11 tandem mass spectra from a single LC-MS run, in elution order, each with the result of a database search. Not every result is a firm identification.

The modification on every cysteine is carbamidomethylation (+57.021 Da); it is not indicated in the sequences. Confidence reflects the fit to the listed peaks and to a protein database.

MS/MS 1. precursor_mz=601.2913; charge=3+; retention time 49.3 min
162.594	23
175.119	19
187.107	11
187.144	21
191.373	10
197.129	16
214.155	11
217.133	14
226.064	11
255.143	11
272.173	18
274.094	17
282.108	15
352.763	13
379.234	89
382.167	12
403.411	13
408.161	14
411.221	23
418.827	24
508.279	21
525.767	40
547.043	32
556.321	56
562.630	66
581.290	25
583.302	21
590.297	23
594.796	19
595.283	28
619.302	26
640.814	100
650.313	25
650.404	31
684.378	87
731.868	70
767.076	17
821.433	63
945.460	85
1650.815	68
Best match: QLS[Phospho]LTETQHQANVPR (prob. 98%)
Annotation:
640.814  y11^2+
684.378  y6
731.868  y13-H3PO4^2+
821.433  y7
556.321  y5
525.767  y9^2+
595.283  precursor-H2O^3+
581.290  y10-H2O^2+
590.297  y10^2+
411.221  y7^2+
175.119  y1
272.173  y2
197.129  internal-VP
255.143  y2-NH3
214.155  a2

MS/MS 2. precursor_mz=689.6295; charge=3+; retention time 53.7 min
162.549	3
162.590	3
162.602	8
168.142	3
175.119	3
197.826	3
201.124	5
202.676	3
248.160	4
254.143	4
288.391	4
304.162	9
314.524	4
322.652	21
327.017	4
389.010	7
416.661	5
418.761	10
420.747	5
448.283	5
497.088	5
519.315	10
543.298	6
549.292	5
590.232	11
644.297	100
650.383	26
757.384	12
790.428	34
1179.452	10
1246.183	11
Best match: VEKS[Phospho]PEGGAEDMLPQDER (prob. 90%)
Annotation:
644.297  y5
322.652  y5^2+
757.384  y6
590.232  b11^2+
1179.452  b11
304.162  y2
201.124  a2
175.119  y1

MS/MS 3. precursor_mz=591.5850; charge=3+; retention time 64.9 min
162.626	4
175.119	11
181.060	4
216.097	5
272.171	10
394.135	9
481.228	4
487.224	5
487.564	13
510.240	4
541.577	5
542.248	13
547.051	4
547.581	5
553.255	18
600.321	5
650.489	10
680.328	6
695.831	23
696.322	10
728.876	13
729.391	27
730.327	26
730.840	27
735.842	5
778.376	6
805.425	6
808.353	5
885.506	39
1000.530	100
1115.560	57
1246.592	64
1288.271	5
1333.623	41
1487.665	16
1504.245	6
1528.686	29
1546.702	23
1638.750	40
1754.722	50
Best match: QSS[Phospho]GSMDDRPSLWAR (prob. 95%)
Annotation:
1000.530  y8
1246.592  y10
1115.560  y9
1333.623  y11
885.506  y7
729.391  y6
730.327  y13-H3PO4^2+
695.831  y12^2+
1546.702  y14-H3PO4
175.119  y1
216.097  b2

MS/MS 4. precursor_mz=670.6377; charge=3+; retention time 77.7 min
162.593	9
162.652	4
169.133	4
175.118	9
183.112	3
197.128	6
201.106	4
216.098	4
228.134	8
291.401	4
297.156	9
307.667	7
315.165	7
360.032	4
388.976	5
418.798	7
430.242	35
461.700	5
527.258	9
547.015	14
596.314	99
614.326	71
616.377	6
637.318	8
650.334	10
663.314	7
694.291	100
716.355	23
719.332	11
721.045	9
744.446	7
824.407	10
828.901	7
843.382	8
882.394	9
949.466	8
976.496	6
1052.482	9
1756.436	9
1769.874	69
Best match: INSVSSQLSDGPMPS[Phospho]PSAR (prob. 90%)
Annotation:
694.291  y6
596.314  y6-H3PO4
430.242  y4
716.355  b7
824.407  y8-H3PO4
175.118  y1
297.156  b3-H2O
228.134  b2
315.165  b3
216.098  internal-SQ

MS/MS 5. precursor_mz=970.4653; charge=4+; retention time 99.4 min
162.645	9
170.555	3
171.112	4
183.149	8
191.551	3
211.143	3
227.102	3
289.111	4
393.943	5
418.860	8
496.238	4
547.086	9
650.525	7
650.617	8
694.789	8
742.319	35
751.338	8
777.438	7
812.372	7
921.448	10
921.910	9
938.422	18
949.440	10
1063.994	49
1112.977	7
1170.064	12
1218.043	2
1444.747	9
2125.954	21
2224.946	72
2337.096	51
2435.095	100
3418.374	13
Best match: AVSETLTESKPTSIPLPSSDSQAS[Phospho]EVDQHETLLSSK (prob. 20%) / AVSETLTESKPTSIPLPSSDS[Phospho]QASEVDQHETLLSSK (prob. 10%) / AVSETLTESKPTSIPLPSS[Phospho]DSQASEVDQHETLLSSK (prob. 10%) / AVSETLTESKPTSIPLPSSDSQASEVDQHETLLSS[Phospho]K (prob. 5%)
Annotation for the first candidate:
2435.095  y22
2224.946  y20
2337.096  y22-H3PO4
1063.994  y20-H3PO4^2+
742.319  y20^3+
1444.747  b14
183.149  internal-IP-CO
1112.977  y20^2+
812.372  y14^2+
777.438  y7
171.112  b2
211.143  internal-IP
1218.043  y22^2+

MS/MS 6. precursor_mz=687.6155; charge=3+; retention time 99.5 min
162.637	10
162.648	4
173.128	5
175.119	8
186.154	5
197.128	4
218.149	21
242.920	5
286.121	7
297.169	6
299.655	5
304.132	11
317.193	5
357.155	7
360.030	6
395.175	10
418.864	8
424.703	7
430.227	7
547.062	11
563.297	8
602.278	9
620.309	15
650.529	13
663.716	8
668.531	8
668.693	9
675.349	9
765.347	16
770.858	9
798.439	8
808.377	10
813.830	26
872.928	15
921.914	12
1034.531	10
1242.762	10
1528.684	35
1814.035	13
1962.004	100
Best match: AMTMPPMS[Phospho]PSSGDAGGVTMR (prob. 60%) / AMTMPPMSPSS[Phospho]GDAGGVTMR (prob. 15%) / AMTMPPMSPS[Phospho]SGDAGGVTMR (prob. 15%)
Annotation for the first candidate:
1528.684  y16-H3PO4
813.830  y16^2+
620.309  y6
304.132  b3
395.175  y8-NH3^2+
602.278  y13-H3PO4^2+
175.119  y1
563.297  y5
286.121  b3-H2O

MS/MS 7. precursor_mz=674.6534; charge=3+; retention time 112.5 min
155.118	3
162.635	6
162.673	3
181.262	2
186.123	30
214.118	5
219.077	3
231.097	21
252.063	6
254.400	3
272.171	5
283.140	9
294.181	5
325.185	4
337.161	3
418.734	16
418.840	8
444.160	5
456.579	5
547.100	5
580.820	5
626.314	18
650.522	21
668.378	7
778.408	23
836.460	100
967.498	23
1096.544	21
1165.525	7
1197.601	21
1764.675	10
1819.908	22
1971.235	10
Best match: NVS[Phospho]LSMITEMPATHSPVK (prob. 70%) / NVSLS[Phospho]MITEMPATHSPVK (prob. 20%)
Annotation for the first candidate:
836.460  y8
186.123  a2
967.498  y9
1197.601  y11
231.097  internal-TE
1096.544  y10
418.734  y8^2+
283.140  b3-H3PO4
668.378  y6
214.118  b2

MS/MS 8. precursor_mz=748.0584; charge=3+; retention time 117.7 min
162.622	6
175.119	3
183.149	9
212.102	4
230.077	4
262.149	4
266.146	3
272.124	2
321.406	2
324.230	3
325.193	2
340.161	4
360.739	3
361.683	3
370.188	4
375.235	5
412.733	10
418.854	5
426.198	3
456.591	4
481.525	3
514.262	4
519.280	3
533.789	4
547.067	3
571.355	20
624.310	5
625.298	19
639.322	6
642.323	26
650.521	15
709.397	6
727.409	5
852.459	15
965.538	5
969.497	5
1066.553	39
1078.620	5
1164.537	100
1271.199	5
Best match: QASLNQPIILPNQSS[Phospho]PVLSR (prob. 80%) / QASLNQPIILPNQS[Phospho]SPVLSR (prob. 15%)
Annotation for the first candidate:
1164.537  y10
1066.553  y10-H3PO4
642.323  b6
571.355  y5
625.298  b6-NH3
852.459  b8
639.322  y11^2+
727.409  y7-H3PO4
375.235  y3
624.310  b6-H2O
1078.620  b10
969.497  y9-H3PO4
965.538  b9
533.789  y10-H3PO4^2+
212.102  internal-PN
340.161  internal-NQP
262.149  y2
514.262  b5
324.230  internal-PII
175.119  y1

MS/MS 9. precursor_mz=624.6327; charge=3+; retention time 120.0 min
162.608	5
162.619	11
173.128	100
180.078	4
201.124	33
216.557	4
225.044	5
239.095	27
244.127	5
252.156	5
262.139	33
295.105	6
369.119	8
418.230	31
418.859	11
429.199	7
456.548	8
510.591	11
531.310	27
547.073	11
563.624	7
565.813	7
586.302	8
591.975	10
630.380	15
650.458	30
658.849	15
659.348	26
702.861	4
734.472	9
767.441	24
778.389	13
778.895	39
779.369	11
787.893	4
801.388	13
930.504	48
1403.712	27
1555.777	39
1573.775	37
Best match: SLS[Phospho]TSGESLYHVLGVDK (prob. 60%) / SLST[Phospho]SGESLYHVLGVDK (prob. 25%) / SLSTS[Phospho]GESLYHVLGVDK (prob. 10%)
Annotation for the first candidate:
173.128  a2
930.504  y8
1573.775  y15-H3PO4
201.124  b2
262.139  y2
418.230  y4
531.310  y5
1403.712  y13
767.441  y7
658.849  y12^2+
630.380  y6
591.975  precursor-H3PO4^3+
565.813  y10^2+
244.127  y2-H2O

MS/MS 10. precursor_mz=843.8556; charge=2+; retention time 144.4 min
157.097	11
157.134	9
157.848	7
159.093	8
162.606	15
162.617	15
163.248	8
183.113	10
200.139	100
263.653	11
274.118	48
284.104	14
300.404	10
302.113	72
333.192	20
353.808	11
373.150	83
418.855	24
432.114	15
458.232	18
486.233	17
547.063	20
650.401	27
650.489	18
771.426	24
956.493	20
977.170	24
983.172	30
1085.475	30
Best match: DWALEDS[Phospho]SQELWK (prob. 45%) / DWALEDSS[Phospho]QELWK (prob. 40%)
Annotation for the first candidate:
373.150  b3
302.113  b2
274.118  a2
333.192  y2
486.233  b4
284.104  b2-H2O
159.093  immonium W

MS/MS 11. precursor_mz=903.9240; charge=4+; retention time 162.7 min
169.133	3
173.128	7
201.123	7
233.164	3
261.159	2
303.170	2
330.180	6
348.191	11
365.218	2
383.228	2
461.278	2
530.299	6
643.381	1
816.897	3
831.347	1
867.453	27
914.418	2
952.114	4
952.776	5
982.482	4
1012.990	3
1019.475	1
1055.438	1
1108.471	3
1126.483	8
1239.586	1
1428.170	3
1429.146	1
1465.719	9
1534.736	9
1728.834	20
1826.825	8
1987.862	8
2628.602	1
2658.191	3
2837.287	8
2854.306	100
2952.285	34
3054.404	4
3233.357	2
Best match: SLFLSIPVENFEDHSAPPS[Phospho]PEEKDPGFFMLR (prob. 90%)
Annotation:
2854.306  y25-H3PO4
2952.285  y25
867.453  y7
1728.834  y15-H3PO4
348.191  b3
1465.719  y12
1534.736  y13-H3PO4
1826.825  y15
173.128  a2
201.123  b2
330.180  b3-H2O
530.299  b5-H2O
3054.404  y27-H3PO4
982.482  y8
233.164  internal-LF-CO
2658.191  y23-H3PO4
261.159  internal-LF
461.278  b4
643.381  b6-H2O

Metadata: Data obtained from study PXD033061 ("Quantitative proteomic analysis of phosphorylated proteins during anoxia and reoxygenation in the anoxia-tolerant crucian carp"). Taxonomy: Carassius carassius. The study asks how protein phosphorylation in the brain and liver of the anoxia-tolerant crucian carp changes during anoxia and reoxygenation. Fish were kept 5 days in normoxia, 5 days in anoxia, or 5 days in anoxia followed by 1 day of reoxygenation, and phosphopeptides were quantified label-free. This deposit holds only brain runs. Experimental condition: material: brain; extract: phosphopeptides (TiO2 enrichment). The digestion used trypsin. These spectra were measured on Q Exactive.